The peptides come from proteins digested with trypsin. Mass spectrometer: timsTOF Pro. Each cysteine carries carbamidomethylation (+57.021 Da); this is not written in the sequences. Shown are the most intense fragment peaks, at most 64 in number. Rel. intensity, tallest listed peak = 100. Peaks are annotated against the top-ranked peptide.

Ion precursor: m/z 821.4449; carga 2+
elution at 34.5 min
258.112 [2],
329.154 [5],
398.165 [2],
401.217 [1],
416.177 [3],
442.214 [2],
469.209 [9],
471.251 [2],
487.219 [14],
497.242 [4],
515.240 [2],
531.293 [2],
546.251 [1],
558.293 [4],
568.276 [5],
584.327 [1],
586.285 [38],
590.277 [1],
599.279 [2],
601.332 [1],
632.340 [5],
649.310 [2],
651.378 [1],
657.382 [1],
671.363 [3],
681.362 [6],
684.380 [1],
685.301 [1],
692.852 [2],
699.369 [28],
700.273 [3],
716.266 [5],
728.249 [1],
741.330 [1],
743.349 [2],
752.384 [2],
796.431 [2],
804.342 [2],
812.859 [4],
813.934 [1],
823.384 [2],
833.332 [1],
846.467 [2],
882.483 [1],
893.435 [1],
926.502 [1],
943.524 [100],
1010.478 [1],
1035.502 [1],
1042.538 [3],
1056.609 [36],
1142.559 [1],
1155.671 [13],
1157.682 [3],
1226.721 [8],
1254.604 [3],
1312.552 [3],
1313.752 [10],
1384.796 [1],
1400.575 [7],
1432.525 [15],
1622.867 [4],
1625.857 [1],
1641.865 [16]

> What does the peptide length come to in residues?
A total of 17 residues.

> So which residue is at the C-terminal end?
The residue is arginine (R).

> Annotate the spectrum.
y5 531.293
y6 632.340
y8 846.467
y9 943.524
y10 1056.609
y11 1155.671
y12 1226.721
y13 1313.752
y13^2 657.382
y14 1384.796
b3 258.112
b5 416.177
b6 487.219
b7 586.285
b8 699.369
b9 796.431
y3-H2O 329.154
y9-NH3 926.502
y14-NH3^2 684.380
b5-H2O 398.165
b6-H2O 469.209
b7-H2O 568.276
b8-H2O 681.362
a7 558.293

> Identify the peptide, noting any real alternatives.
DAAASAVIPTLTLADGR (99%)

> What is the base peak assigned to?
At m/z 943.524: y9, corresponding to the last 9 residues (PTLTLADGR), charge 1+.

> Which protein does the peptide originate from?
glutamate--tRNA ligase (AM587_10015602, A0A0W8CDI3), residues 183 to 199 (not unique: other genes encoding it, 3).